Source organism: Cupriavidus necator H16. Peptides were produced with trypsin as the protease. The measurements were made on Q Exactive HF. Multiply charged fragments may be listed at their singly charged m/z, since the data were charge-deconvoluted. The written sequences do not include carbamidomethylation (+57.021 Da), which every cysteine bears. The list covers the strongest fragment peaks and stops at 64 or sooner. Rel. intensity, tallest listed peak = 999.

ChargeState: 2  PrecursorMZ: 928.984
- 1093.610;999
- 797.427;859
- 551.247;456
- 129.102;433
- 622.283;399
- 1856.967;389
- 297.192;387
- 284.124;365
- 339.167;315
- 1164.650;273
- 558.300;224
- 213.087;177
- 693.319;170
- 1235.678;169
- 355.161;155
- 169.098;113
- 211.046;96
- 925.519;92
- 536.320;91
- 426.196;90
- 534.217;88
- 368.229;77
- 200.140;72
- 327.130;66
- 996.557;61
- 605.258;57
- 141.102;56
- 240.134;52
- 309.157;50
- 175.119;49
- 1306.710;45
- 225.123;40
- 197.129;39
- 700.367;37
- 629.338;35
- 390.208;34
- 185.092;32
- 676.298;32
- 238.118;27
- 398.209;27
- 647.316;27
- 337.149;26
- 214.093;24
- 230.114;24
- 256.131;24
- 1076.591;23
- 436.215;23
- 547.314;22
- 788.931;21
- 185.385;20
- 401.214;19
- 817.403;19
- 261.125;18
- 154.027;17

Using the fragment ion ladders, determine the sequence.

The precursor ion (m/z 928.984, charge 2+) has a neutral mass of 1855.953 Da.

We read the y series from the C-terminus, starting from water plus a proton (19.018):
y1 175.119: +156.101 = R
y ion 390.208: +215.089 = maybe N + T, or Q + S; order not shown
y ion 558.300: +168.092 = maybe A + P; order not shown
y ion 629.338: +71.038 = A
y ion 700.367: +71.029 = A
y ion 797.427: +97.060 = P
y ion 925.519: +128.092 = K
y ion 996.557: +71.038 = A
y ion 1093.610: +97.053 = P
y ion 1164.650: +71.040 = A
y ion 1235.678: +71.028 = A
y ion 1306.710: +71.032 = A
Delta (MH+ - last y): 550.25 = a gap, left open

The b-ion series, read from the N-terminus, with a start of 1.007 (one proton):
b ion 225.123: +224.116 = a gap, left open
b ion 339.167: +114.044 = N
b ion 436.215: +97.048 = P
b ion 551.247: +115.032 = D
b ion 622.283: +71.036 = A
b ion 693.319: +71.036 = A

These singly charged ions give only part of the sequence: [gap 224.116]NPDAAAPAKPAA[gap 168.092][gap 215.089]R.

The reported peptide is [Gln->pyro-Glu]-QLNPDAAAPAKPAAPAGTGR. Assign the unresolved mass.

224.116: [Gln->pyro-Glu]-QL, 224.116 by calculation
168.092: PA, 168.090 by calculation
215.089: GTG, 215.091 by calculation
Whole peptide: calculated 1855.954 Da, measured 1855.953.

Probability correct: 0.99
Assignments: 175.119: y1, 390.208: y4, 558.300: y6, 629.338: y7, 700.367: y8, 797.427: y9, 925.519: y10, 996.557: y11, 1093.610: y12, 547.314: y12++, 1164.650: y13, 1235.678: y14, 1306.710: y15, 225.123: b2, 339.167: b3, 436.215: b4, 551.247: b5, 622.283: b6, 693.319: b7, 1076.591: y12-NH3, 534.217: b5-NH3, 605.258: b6-NH3, 676.298: b7-NH3, 197.129: a2, 1856.967: prec, 141.102: internal AP-CO, 169.098: internal AP, 185.092: internal PD-CO, 200.140: internal AK, 213.087: internal PD, 230.114: internal AGT, 240.134: internal AAP, 284.124: internal PDA, 297.192: internal PAK, 327.130: internal NPD, 355.161: internal PDAA, 368.229: internal APAK, 426.196: internal PDAAA, 536.320: internal PAKPAA